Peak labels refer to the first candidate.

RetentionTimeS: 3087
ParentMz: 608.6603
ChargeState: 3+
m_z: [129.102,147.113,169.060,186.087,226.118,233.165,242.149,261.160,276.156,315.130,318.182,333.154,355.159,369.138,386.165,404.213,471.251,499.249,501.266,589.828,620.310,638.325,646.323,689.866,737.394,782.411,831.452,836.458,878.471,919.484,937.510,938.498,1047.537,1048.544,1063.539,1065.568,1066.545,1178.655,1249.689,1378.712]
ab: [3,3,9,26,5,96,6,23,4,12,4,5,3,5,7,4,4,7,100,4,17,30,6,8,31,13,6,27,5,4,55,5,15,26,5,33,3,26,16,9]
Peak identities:
147.113 → y1
276.156 → y2
404.213 → y3
501.266 → y4
638.325 → y5
737.394 → y6
836.458 → y7
937.510 → y8
1065.568 → y9
1178.655 → y10
589.828 → y10++
1249.689 → y11
1378.712 → y12
689.866 → y12++
782.411 → y14++
261.160 → b2
318.182 → b3
646.323 → b6
129.102 → y1-H2O
620.310 → y5-H2O
1048.544 → y9-NH3
233.165 → a2
186.087 → internal GQ
226.118 → internal PQ
242.149 → internal LQ
315.130 → internal GQE
333.154 → internal FGQ
355.159 → internal PQE
386.165 → internal GQEA
Suggested sequence: LFGQEALQTVVHPQEK
Match confidence: almost certain, 99%
Mods: none
Precursor mass error: +0.7 ppm
Backbone bonds with an ion: 14 of 15
Measured neutral mass: 1822.959 Da

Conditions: The sample was prepared from Sordaria macrospora. Recorded for this sample: strain: R19027 (wild type); genotype: wild type; genome: PRJNA391581; material: mycelium; time: 7 days; medium: BMM liquid medium; method: trypsin digestion, pH 8. Protease used: trypsin.